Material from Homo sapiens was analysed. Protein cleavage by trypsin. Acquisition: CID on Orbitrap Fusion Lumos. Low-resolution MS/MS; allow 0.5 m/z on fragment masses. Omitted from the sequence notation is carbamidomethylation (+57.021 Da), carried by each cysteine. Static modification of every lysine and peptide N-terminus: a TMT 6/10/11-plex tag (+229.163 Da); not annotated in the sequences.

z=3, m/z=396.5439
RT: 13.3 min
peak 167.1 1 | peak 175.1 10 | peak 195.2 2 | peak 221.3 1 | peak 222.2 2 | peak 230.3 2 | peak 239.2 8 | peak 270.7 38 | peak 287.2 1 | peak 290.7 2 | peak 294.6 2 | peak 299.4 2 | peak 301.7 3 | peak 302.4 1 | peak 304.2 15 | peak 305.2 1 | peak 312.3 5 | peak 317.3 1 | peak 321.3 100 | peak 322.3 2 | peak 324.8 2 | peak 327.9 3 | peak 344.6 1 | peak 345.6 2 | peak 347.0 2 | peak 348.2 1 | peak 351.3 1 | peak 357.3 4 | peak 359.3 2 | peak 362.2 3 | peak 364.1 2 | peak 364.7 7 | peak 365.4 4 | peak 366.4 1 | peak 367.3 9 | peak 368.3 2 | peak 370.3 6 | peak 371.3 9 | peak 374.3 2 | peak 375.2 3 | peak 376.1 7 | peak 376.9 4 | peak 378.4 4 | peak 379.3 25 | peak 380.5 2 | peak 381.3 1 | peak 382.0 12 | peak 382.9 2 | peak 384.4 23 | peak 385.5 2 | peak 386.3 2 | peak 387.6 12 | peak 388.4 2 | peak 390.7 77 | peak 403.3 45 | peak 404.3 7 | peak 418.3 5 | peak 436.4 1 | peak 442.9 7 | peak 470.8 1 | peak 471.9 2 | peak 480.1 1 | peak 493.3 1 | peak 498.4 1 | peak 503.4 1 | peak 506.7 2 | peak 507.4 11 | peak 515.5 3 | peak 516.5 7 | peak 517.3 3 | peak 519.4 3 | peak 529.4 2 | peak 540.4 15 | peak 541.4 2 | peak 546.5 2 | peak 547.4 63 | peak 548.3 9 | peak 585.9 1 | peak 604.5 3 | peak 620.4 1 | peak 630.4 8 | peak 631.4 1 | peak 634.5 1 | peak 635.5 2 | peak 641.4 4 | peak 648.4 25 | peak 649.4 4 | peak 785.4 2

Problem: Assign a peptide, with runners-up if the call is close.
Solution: STETHVER, confident

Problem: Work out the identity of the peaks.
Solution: [(175.1, "y1"), (270.7, "y4++"), (304.2, "y2"), (321.3, "y5++"), (384.4, "b5-H2O++"), (390.7, "parent-H2O+++"), (403.3, "y3"), (404.3, "y3 isotope"), (418.3, "b2"), (442.9, "b6++"), (507.4, "b7++"), (519.4, "a3"), (529.4, "b3-H2O"), (540.4, "y4"), (541.4, "y4 isotope"), (547.4, "b3"), (548.3, "b3 isotope"), (630.4, "b4-H2O"), (631.4, "b4-H2O isotope"), (641.4, "y5"), (648.4, "b4"), (649.4, "b4 isotope")]